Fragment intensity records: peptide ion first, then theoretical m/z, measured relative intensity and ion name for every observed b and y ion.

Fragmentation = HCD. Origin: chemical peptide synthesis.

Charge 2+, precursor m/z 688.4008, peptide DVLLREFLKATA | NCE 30
* 191.103 -> 160 = y2
* 215.103 -> 180 = b2
* 262.140 -> 70 = y3
* 328.187 -> 110 = b3
* 390.235 -> 190 = y4
* 437.245 -> 10 = b7++
* 441.271 -> 20 = b4
* 493.787 -> 30 = b8++
* 503.319 -> 30 = y5
* 524.811 -> 10 = y9++
* 557.835 -> 40 = b9++
* 581.353 -> 60 = y10++
* 593.353 -> 999 = b10++
* 597.372 -> 50 = b5
* 630.887 -> 100 = y11++
* 643.877 -> 420 = b11++
* 650.387 -> 20 = y6
* 726.414 -> 70 = b6
* 873.483 -> 200 = b7
* 935.531 -> 30 = y8
* 986.567 -> 829 = b8
* 1048.615 -> 40 = y9
* 1114.662 -> 300 = b9
* 1161.699 -> 40 = y10
* 1185.699 -> 90 = b10

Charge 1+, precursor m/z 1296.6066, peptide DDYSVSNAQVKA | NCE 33
* 218.150 -> 478 = y2
* 231.061 -> 130 = b2
* 317.218 -> 246 = y3
* 394.124 -> 507 = b3
* 445.277 -> 391 = y4
* 481.157 -> 652 = b4
* 516.314 -> 449 = y5
* 580.225 -> 246 = b5
* 630.357 -> 261 = y6
* 667.257 -> 232 = b6
* 717.389 -> 579 = y7
* 781.300 -> 101 = b7
* 816.457 -> 116 = y8
* 852.337 -> 999 = b8
* 903.489 -> 116 = y9
* 980.396 -> 87 = b9
* 1066.553 -> 188 = y10
* 1079.464 -> 72 = b10
* 1181.580 -> 72 = y11

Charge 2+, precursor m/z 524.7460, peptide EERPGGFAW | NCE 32
* 205.097 -> 989 = y1
* 259.092 -> 10 = b2
* 276.134 -> 320 = y2
* 387.182 -> 40 = b7++
* 415.194 -> 160 = b3
* 422.701 -> 30 = b8++
* 423.203 -> 20 = y3
* 569.268 -> 10 = b5
* 626.289 -> 190 = b6
* 634.298 -> 40 = y6
* 773.358 -> 609 = b7
* 790.399 -> 90 = y7
* 844.395 -> 999 = b8
* 919.442 -> 20 = y8

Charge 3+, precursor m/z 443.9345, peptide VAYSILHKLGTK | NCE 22
* 171.113 -> 180 = b2
* 455.298 -> 20 = y8++
* 498.814 -> 100 = y9++
* 580.345 -> 999 = y10++
* 615.864 -> 579 = y11++
* 683.420 -> 20 = y6
* 796.504 -> 20 = y7

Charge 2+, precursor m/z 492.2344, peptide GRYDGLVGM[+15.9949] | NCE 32
* 166.053 -> 599 = y1
* 214.130 -> 30 = b2
* 223.075 -> 999 = y2
* 322.143 -> 110 = y3
* 492.220 -> 210 = b4
* 549.242 -> 170 = b5
* 662.326 -> 719 = b6
* 761.394 -> 619 = b7
* 818.416 -> 290 = b8

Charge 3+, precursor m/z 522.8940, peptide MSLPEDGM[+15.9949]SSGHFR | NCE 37
* 175.119 -> 520 = y1
* 219.080 -> 656 = b2
* 230.127 -> 31 = y3++
* 302.154 -> 42 = y5++
* 322.187 -> 406 = y2
* 332.164 -> 104 = b3
* 345.670 -> 52 = y6++
* 447.698 -> 135 = y8++
* 459.246 -> 219 = y3
* 505.211 -> 187 = y9++
* 516.268 -> 510 = y4
* 569.733 -> 146 = y10++
* 603.300 -> 624 = y5
* 618.259 -> 968 = y11++
* 690.332 -> 999 = y6
* 837.367 -> 52 = y7
* 894.389 -> 198 = y8
* 1009.416 -> 416 = y9
* 1138.458 -> 281 = y10